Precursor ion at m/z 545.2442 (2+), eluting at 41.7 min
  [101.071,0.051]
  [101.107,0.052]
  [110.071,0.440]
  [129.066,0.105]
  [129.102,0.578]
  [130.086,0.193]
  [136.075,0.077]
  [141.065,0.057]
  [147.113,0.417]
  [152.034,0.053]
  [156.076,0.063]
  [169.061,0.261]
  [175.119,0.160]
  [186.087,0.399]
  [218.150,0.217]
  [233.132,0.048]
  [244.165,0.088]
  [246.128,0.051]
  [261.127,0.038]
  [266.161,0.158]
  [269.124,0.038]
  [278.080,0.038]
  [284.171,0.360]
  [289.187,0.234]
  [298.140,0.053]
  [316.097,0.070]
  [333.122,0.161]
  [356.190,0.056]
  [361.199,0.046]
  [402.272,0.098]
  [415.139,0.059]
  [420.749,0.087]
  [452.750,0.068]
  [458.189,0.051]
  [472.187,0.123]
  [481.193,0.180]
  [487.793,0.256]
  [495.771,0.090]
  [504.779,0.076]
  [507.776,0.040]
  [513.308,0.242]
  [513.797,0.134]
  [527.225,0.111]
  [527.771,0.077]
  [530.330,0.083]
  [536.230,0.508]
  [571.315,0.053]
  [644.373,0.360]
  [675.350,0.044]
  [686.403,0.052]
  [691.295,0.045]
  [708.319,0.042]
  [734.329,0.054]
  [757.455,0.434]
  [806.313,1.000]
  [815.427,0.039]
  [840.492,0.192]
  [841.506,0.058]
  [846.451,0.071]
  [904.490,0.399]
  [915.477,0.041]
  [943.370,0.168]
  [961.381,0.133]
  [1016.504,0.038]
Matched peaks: 101.107 [imm K]; 110.071 [imm H]; 129.102 [y1-H2O]; 130.086 [y1-NH3]; 136.075 [imm Y]; 147.113 [y1]; 266.161 [y2-H2O]; 284.171 [y2]; 415.139 [b3]; 472.187 [b7++]; 675.350 [y5]; 806.313 [b6]; 943.370 [b7]
Rank 1: C(+39.99)RDYLDHK
Match confidence: low

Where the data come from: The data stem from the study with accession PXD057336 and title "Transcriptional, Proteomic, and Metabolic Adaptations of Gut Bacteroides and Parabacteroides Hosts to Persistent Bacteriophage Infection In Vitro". Peptides were generated by digestion with trypsin. Spectra from Orbitrap Exploris 480, fragmentation method HCD.